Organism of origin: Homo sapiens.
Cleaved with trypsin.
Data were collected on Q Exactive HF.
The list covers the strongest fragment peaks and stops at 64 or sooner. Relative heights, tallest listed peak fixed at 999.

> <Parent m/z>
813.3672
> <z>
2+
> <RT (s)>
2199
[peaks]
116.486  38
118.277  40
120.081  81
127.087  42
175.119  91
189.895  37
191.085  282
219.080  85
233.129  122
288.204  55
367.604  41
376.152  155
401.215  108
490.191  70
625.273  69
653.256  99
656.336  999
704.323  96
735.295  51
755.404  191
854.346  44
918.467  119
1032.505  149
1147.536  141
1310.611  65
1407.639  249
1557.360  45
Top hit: M(ox)APYDNYVPSAPER [very high, 99%]
Modified residues: oxidation on M1; Formula: C71H104N18O24S; Monoisotopic mass: 1624.7192 Da; Mass error: +0.4 ppm; Protein: Platelet-derived growth factor receptor beta (PDGFRB, P09619); Organism: Homo sapiens; Cleavage: one end was not made by the enzyme; Order not fixed by the main ion series: M1-A2, P9-A11, P12-E13
Marked peaks:
m/z 175.12: y(1)
m/z 191.09: a(2)
m/z 219.08: b(2)
m/z 376.15: PYD internal
m/z 401.22: y(3)
m/z 490.19: PYDN internal
m/z 653.26: PYDNY internal
m/z 656.34: y(6)
m/z 704.32: y(12)(2+)
m/z 755.40: y(7)
m/z 918.47: y(8)
m/z 1032.51: y(9)
m/z 1147.54: y(10)
m/z 1310.61: y(11)
m/z 1407.64: y(12)